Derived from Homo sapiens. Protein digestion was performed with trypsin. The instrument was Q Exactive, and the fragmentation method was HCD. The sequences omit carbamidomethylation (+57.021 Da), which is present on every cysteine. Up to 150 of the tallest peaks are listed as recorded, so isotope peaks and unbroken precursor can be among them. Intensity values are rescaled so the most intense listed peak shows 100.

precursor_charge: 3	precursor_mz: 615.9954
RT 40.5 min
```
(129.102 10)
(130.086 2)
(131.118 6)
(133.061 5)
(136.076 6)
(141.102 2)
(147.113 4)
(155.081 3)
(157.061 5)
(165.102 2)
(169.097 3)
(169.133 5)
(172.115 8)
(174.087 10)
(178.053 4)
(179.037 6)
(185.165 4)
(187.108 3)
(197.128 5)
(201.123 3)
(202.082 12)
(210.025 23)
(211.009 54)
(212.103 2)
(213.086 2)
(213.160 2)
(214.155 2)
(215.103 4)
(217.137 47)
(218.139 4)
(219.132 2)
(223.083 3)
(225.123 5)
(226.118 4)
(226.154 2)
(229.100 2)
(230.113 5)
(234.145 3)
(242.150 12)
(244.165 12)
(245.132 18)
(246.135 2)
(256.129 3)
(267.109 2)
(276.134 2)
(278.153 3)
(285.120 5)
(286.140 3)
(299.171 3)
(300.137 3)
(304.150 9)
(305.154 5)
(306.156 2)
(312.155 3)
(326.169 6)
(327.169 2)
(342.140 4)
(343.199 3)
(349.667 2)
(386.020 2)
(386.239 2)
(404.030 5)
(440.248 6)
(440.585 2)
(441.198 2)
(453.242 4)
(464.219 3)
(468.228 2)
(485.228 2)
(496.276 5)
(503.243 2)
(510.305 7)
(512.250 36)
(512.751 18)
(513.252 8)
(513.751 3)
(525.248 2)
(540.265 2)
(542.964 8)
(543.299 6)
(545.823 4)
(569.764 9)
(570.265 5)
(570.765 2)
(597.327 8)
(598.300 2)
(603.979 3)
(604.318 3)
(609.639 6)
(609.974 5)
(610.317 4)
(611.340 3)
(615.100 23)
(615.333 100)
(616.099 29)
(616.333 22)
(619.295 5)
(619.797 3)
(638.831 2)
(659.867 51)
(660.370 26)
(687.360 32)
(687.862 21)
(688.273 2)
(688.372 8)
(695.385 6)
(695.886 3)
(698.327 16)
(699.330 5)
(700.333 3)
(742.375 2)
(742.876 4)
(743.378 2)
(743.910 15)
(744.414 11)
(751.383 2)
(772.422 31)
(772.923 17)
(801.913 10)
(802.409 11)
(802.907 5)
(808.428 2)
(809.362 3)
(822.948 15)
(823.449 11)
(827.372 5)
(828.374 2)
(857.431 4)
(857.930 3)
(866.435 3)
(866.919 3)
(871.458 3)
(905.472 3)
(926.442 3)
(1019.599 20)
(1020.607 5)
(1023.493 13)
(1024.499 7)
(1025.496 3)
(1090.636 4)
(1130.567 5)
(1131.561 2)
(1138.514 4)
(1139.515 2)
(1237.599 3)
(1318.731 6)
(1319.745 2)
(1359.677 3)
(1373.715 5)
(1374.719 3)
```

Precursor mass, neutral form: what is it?
From (m/z − 1.00728) × 3 we get 1844.964 Da.

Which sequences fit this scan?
{"NSTGPAPMAPPRAPGPLSK": "confident, 99%"}

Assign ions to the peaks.
y1-H2O = 129.10; y1-NH3 = 130.09; y1 = 147.11; a2 = 174.09; b2 = 202.08; GPA internal = 226.12; y2 = 234.15; y5-H2O++ = 242.15; TGP internal = 256.13; b3-H2O = 285.12; APM internal = 300.14; b4-H2O = 342.14; PAPMA internal = 468.23; y10++ = 510.31; y11++ = 545.82; precursor-NH3+++ = 610.32; y12++ = 611.34; y13++ = 659.87; y13++ M+1 = 660.37; y14++ = 695.39; y14++ M+1 = 695.89; y15++ = 743.91; y15++ M+1 = 744.41; y16++ = 772.42; y16++ M+1 = 772.92; b9-H2O = 809.36; y17++ = 822.95; y17++ M+1 = 823.45; b9 = 827.37; b9 M+1 = 828.37; y10 = 1019.60; y10 M+1 = 1020.61; y11 = 1090.64; y13 = 1318.73; y13 M+1 = 1319.75

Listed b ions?
b2 and b9.